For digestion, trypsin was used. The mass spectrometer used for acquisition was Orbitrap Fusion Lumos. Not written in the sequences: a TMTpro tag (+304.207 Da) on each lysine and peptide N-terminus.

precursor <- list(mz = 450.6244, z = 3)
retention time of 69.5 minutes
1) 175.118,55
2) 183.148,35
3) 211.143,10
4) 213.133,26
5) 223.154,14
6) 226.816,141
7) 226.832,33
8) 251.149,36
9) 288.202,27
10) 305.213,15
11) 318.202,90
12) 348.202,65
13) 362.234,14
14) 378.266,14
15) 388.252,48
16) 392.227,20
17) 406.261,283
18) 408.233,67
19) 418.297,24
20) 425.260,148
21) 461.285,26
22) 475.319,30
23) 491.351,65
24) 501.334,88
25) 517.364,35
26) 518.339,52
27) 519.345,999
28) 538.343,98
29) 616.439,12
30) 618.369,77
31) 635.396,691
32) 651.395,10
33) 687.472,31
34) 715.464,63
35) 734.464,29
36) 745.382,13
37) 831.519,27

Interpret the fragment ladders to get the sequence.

Precursor: m/z 450.6244; charge: 3+; neutral mass: 1348.851 Da.

Series: y; read from: C-terminus; start: water plus a proton (19.018):
y1 175.118: +156.100 = R
y2 288.202: +113.084 = L/I
y3 425.260: +137.058 = H
y4 538.343: +113.083 = L/I
y5 635.396: +97.053 = P
y6 734.464: +99.068 = V
y7 831.519: +97.055 = P
What remains between the final y ion and the whole peptide (MH+)? 518.34 = possibly L/I + T, after taking off the terminal +304.21 (order not shown)

Reading the b ions from the N-terminus, with a proton (1.007) as the start:
b1 406.261: +405.254 = T with the terminal +304.21
b2 519.345: +113.084 = L/I
b4 715.464: +196.119 = possibly P + V (order not shown)

So the match is TLPVPLHLR, and its mass works out to 1348.852 Da. Note that the steps do not separate L from I.

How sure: almost certain, 99%
Explained peaks: 175.12 (y1), 288.20 (y2), 425.26 (y3), 213.13 (y3 2+), 538.34 (y4), 635.40 (y5), 318.20 (y5 2+), 734.46 (y6), 831.52 (y7), 406.26 (b1), 519.35 (b2), 715.46 (b4), 408.23 (y3-NH3), 618.37 (y5-NH3), 501.33 (b2-H2O), 378.27 (a1), 491.35 (a2), 687.47 (a4), 183.15 (internal-LP-CO), 211.14 (internal-LP), 223.15 (internal-LH-CO), 251.15 (internal-LH), 348.20 (internal-PLH), 461.29 (internal-PLHL), 305.21 (intact tag)